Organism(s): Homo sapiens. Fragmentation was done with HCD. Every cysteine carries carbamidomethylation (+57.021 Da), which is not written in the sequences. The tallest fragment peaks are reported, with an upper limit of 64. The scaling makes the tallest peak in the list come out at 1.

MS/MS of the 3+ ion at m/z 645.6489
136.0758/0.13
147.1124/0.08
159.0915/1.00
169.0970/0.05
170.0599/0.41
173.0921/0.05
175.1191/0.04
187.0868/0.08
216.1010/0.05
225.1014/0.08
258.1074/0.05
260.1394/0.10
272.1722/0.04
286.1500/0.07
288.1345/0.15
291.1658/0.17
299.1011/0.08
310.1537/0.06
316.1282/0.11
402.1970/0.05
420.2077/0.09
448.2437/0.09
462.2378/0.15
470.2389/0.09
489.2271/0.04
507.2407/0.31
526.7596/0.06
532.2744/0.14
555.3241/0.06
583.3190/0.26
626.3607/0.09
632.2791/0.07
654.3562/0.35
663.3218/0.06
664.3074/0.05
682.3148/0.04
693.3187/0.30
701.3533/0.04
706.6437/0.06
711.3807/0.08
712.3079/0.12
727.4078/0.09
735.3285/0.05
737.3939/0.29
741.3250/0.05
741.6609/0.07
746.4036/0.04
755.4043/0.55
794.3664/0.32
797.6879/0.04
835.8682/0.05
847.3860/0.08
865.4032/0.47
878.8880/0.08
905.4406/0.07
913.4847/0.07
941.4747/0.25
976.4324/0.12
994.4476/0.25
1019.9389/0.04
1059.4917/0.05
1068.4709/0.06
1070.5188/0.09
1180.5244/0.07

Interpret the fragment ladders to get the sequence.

With a charge of 3+, the precursor at m/z 645.6489 amounts to 1933.925 Da as a neutral molecule.

Series: y; read from: C-terminus; start: water plus a proton (19.018):
y1 147.1124: +128.0946 = K
y3 291.1658: +144.0534 = perhaps G + S (order unknown)
y4 420.2077: +129.0419 = E
y5 507.2407: +87.0330 = S
y6 693.3187: +186.0780 = W
y7 794.3664: +101.0477 = T
y8 865.4032: +71.0368 = A
y9 994.4476: +129.0444 = E
y10 1180.5244: +186.0768 = W
From the end of the y ladder to the whole peptide (MH+): 754.41 = an unread stretch

Reading from the N-terminal end, the b series starts at a proton (1.007):
b2 286.1500: +285.1427 = perhaps E + R, or V + W (order unknown)
b4 470.2389: +184.0889 = perhaps P + S (order unknown)
b5 583.3190: +113.0801 = L/I
b6 654.3562: +71.0372 = A
b7 755.4043: +101.0481 = T
b8 941.4747: +186.0704 = W
b9 1070.5188: +129.0441 = E

Putting the steps together: {285.1427}{184.0889}LATWEATWSE{144.0534}K. This is not a full sequence. L stands for leucine or isoleucine, which have the same mass.

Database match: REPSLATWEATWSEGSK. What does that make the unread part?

285.1427 Da is RE, whose residues add up to 285.144.
184.0889 Da is PS, whose residues add up to 184.085.
144.0534 Da is GS, whose residues add up to 144.053.
Peptide mass: 1933.917 Da (calculated).

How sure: 0.99
Assigned peaks: 147.1124 [y1 +K], 291.1658 [y3 +GS], 420.2077 [y4 +E], 507.2407 [y5 +S], 693.3187 [y6 +W], 794.3664 [y7 +T], 865.4032 [y8 +A], 994.4476 [y9 +E], 1180.5244 [y10 +W], 286.1500 [b2 +RE], 470.2389 [b4 +PS], 583.3190 [b5 +L], 654.3562 [b6 +A], 755.4043 [b7 +T], 941.4747 [b8 +W], 1070.5188 [b9 +E], 402.1970 [y4-H2O], 489.2271 [y5-H2O], 847.3860 [y8-H2O], 976.4324 [y9-H2O], 632.2791 [y11-H2O++], 737.3939 [b7-H2O], 462.2378 [b8-H2O++], 526.7596 [b9-H2O++], 555.3241 [a5], 626.3607 [a6], 727.4078 [a7], 913.4847 [a8], 173.0921 [internal AT], 260.1394 [internal TW-CO], 288.1345 [internal TW], 316.1282 [internal WE], 159.0915 [W immonium]